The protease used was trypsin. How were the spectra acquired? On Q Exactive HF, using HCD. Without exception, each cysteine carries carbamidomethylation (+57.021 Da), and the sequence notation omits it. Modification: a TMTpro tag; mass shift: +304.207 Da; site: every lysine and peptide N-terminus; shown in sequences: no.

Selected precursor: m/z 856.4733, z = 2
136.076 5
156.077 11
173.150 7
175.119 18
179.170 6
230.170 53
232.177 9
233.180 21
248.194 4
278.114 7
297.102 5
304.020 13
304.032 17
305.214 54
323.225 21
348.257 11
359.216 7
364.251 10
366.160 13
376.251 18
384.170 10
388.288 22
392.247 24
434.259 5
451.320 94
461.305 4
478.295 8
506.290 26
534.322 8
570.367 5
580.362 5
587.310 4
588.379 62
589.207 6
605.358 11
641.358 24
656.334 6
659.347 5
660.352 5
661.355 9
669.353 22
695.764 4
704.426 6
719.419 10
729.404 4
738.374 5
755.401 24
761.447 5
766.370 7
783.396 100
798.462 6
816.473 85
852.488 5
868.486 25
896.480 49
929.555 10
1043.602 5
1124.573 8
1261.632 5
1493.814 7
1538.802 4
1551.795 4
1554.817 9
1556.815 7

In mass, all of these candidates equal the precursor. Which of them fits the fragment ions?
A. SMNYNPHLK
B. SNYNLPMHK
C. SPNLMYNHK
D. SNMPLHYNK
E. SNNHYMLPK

B
In terms of matched b and y ions, the counts are 3 for A, 13 for B, 5 for C, 4 for D and 4 for E.

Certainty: high, 99%
Fragment ions: immonium Y = 136.08; int(NY) = 278.11; intact tag = 305.21; a1 = 364.25; int(PMH) = 366.16; b1 = 392.25; y1 = 451.32; a2 = 478.30; b2 = 506.29; y2-18 = 570.37; y2 = 588.38; a3 = 641.36; b3 = 669.35; y3 = 719.42; a4 = 755.40; b4-17 = 766.37; b4 = 783.40; y4-18 = 798.46; y4 = 816.47; a5 = 868.49; b5 = 896.48; y5 = 929.56; y6 = 1043.60; b7 = 1124.57; b8 = 1261.63